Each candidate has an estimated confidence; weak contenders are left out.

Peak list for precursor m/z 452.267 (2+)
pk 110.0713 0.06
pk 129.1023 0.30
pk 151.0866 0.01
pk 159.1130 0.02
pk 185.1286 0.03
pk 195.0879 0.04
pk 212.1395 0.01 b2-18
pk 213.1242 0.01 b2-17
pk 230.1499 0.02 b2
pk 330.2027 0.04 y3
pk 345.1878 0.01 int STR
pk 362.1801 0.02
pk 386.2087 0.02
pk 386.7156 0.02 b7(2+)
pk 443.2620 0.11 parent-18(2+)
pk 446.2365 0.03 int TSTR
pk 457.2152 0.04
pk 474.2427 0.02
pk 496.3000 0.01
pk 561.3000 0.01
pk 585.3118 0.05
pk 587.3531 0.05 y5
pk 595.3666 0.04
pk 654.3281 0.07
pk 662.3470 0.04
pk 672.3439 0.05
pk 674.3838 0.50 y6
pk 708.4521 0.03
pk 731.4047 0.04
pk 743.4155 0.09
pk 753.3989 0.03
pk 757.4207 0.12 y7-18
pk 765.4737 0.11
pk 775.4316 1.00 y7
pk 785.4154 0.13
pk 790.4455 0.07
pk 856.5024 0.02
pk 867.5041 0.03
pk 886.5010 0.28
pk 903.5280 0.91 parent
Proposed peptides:
#1 KTSTRPTL, probability 0.99
Elemental formula: C38H70N12O13
Calculated mass: 902.5185 Da
Intensity explained: 63%
Backbone bonds with an ion: 5 of 7
Protein's organism: Homo sapiens
Precursor neutral mass: 902.519 Da
Order not shown by the fragments: T4-R5, P6-T7
Looks chimeric with: HGIVHRAL, charge 2, m/z 451.77; its peaks: b2 195.0879, y4 496.3000, y5 595.3666, y6 708.4521, y7 765.4737

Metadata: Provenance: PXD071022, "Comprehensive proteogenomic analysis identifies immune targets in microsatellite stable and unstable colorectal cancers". The sample originates from Homo sapiens. Recorded for this sample: material: primary tumor tissue (colon); clinical group: colorectal adenocarcinoma; extract: HLA class I peptides (W6/32 immunoprecipitation). No protease was added before measurement. Mass spectrometer used: Orbitrap Ascend.